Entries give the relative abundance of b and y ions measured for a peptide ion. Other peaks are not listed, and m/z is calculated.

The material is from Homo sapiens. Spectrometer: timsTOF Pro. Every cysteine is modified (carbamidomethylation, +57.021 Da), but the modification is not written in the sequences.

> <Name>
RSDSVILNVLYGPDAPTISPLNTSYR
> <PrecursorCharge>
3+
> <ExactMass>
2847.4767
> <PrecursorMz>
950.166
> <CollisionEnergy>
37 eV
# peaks
* (425.21 642) "y3+"
* (425.72 567) "y7++"
* (443.24 956) "b8++"
* (492.78 999) "b9++"
* (526.26 794) "y4+"
* (545.27 448) "b5+"
* (549.32 589) "b10++"
* (624.83 751) "y11++"
* (630.85 670) "b11++"
* (640.30 405) "y5+"
* (658.35 804) "b6+"
* (659.36 826) "b12++"
* (660.35 545) "y12++"
* (765.40 561) "b14++"
* (766.39 383) "y14++"
* (771.44 378) "b7+"
* (794.90 351) "y15++"
* (800.92 443) "b15++"
* (850.44 335) "y7+"
* (885.48 713) "b8+"
* (937.47 826) "y8+"
* (984.55 723) "b9+"
* (1039.53 481) "y19++"
* (1050.56 324) "y9+"
* (1097.63 454) "b10+"
* (1151.61 351) "y10+"
* (1152.62 373) "y21++"
* (1248.66 535) "y11+"
* (1256.16 405) "b24++"
* (1260.69 378) "b11+"
* (1317.72 346) "b12+"
* (1531.78 383) "y14+"
* (1588.80 362) "y15+"

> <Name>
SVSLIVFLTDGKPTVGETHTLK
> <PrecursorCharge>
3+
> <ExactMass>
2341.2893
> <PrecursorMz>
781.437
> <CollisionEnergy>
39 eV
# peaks
* (274.14 279) "b3+"
* (361.24 444) "y3+"
* (387.22 204) "b4+"
* (599.35 214) "y5+"
* (634.35 318) "y12++"
* (691.87 370) "y13++"
* (742.39 480) "y14++"
* (779.45 195) "b15++"
* (785.42 120) "y7+"
* (798.93 389) "y15++"
* (859.53 198) "b8+"
* (872.47 422) "y16++"
* (872.48 279) "b17++"
* (884.48 376) "y8+"
* (922.00 234) "y17++"
* (923.00 217) "b18++"
* (978.54 302) "y18++"
* (985.53 88) "y9+"
* (1035.09 214) "y19++"
* (1078.60 999) "y20++"
* (1082.58 753) "y10+"
* (1210.68 253) "y11+"
* (1267.70 237) "y12+"
* (1382.73 94) "y13+"

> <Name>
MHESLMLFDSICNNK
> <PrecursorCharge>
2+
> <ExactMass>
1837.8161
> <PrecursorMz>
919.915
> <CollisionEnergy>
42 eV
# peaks
* (375.20 508) "y3+"
* (398.15 739) "b3+"
* (485.18 603) "b4+"
* (535.23 390) "y4+"
* (598.27 999) "b5+"
* (729.31 408) "b6+"
* (842.39 408) "b7+"
* (850.37 449) "y7+"
* (997.44 296) "y8+"
* (1110.52 367) "y9+"
* (1241.57 532) "y10+"
* (1304.60 248) "b11+"
* (1441.68 278) "y12+"
* (1570.72 402) "y13+"

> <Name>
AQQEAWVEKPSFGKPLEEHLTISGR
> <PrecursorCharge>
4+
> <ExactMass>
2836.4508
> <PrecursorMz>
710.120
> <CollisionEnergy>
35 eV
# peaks
* (200.10 999) "b2+"
* (392.23 479) "y7++"
* (456.75 420) "y8++"
* (457.20 315) "b4+"
* (521.27 609) "y9++"
* (533.30 319) "y5+"
* (626.34 441) "y11++"
* (646.39 474) "y6+"
* (690.39 411) "y12++"
* (718.90 357) "y13++"
* (783.45 877) "y7+"
* (792.43 567) "y14++"
* (835.95 399) "y15++"
* (884.47 311) "y16++"
* (912.49 256) "y8+"
* (942.43 290) "b8+"
* (948.52 344) "y17++"
* (1013.04 424) "y18++"
* (1041.53 327) "y9+"
* (1154.62 327) "y10+"
* (1155.62 260) "y20++"
* (1191.13 130) "y21++"
* (1251.67 361) "y11+"
* (1255.66 382) "y22++"
* (1436.79 248) "y13+"

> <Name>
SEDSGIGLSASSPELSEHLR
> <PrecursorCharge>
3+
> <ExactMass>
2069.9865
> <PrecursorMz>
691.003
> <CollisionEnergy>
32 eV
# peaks
* (425.26 759) "y3+"
* (490.76 834) "y8++"
* (534.28 892) "y9++"
* (641.34 999) "y5+"
* (741.88 751) "y14++"
* (754.42 561) "y6+"
* (826.93 677) "y16++"
* (980.52 801) "y8+"
* (1067.55 446) "y9+"
* (1154.58 264) "y10+"
* (1225.62 719) "y11+"
* (1312.65 595) "y12+"

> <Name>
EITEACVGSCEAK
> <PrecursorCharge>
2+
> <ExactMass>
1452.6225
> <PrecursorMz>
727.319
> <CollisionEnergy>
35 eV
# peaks
* (344.18 503) "b3+"
* (507.22 496) "y4+"
* (544.26 648) "b5+"
* (594.26 389) "y5+"
* (651.28 999) "y6+"
* (750.35 770) "y7+"
* (803.36 557) "b7+"
* (910.38 343) "y8+"
* (981.41 496) "y9+"
* (1110.46 206) "y10+"
* (1211.50 175) "y11+"

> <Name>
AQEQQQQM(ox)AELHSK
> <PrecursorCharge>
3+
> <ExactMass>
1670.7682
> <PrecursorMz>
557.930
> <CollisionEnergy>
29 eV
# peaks
* (371.20 999) "y3+"
* (684.37 320) "y6+"
* (713.32 539) "b6+"
* (831.40 390) "y7+"
* (959.46 562) "y8+"
* (1087.52 281) "y9+"